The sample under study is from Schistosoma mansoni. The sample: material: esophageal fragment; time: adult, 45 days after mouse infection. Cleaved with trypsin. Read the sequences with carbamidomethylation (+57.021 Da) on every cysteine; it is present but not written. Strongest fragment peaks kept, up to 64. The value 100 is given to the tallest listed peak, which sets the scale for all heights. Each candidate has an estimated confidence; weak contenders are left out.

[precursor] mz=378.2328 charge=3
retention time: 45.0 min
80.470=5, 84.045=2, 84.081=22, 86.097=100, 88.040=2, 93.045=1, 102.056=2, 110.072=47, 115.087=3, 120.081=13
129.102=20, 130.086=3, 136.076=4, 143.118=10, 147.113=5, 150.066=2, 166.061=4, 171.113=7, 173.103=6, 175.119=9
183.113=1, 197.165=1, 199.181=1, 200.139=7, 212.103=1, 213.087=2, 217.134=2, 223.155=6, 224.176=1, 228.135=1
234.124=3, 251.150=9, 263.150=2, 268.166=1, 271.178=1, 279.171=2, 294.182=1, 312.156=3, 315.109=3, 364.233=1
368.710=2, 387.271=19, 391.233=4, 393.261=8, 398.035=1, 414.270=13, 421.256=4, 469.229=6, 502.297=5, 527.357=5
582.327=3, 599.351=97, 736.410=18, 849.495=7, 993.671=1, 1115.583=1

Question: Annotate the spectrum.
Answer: 175.12 (y1) | 387.27 (y3) | 502.30 (y4) | 599.35 (y5) | 736.41 (y6) | 368.71 (y6 2+) | 849.50 (y7) | 171.11 (b2) | 271.18 (y2-NH3) | 582.33 (y5-NH3) | 143.12 (a2) | 213.09 (int(PD)) | 223.16 (int(LH-CO)) | 251.15 (int(LH)) | 312.16 (int(PDV)) | 364.23 (int(ILH)) | 421.26 (int(GILH)) | 86.10 (immonium L/I) | 88.04 (immonium D) | 110.07 (immonium H)

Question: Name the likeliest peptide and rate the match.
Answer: LGILHPDVIR
Match confidence: high

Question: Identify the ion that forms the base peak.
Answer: It is immonium L/I at m/z 86.097: the immonium ion of leucine or isoleucine.

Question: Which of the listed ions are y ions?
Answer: y1, y3, y4, y5, y6 and y7.

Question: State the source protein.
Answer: Phenylalanine--tRNA ligase beta subunit (A0A3Q0KJB0), residues 584 to 593.

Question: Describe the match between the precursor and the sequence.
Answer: A theoretical m/z of 378.2328 puts the error at +0.1 ppm.